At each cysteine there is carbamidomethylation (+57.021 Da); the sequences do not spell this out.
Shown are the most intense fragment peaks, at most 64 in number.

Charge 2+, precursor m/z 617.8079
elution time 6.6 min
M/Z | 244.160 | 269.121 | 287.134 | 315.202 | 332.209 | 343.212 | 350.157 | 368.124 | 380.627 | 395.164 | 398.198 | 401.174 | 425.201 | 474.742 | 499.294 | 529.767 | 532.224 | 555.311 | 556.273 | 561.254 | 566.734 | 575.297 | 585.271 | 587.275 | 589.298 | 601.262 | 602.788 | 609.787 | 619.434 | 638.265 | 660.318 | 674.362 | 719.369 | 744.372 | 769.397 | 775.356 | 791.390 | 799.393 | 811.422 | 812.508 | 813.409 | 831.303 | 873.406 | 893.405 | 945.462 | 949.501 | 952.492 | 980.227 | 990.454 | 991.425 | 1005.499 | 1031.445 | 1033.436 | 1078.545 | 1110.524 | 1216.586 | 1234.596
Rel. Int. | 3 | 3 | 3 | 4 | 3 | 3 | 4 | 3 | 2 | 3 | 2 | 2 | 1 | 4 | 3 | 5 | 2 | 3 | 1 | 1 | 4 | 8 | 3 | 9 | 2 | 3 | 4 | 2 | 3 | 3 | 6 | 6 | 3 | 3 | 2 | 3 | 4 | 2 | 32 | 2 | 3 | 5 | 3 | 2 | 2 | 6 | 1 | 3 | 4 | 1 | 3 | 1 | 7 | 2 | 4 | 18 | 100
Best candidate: GTQHHVTMPAR - 0.99
Monoisotopic mass: 1233.6037 Da; Explained intensity: 22%; Backbone bonds with an ion: 6 of 10; Measured neutral mass: 1233.601 Da
Assigned peaks:
y3 343.212
y5 575.297
y6 674.362
y7 811.422
y8(2+) 474.742
y10(2+) 589.298
b3 287.134
b5 561.254
b6 660.318
y9-H2O(2+) 529.767
b3-H2O 269.121

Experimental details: Protease for the digest: trypsin. Measured on timsTOF Pro.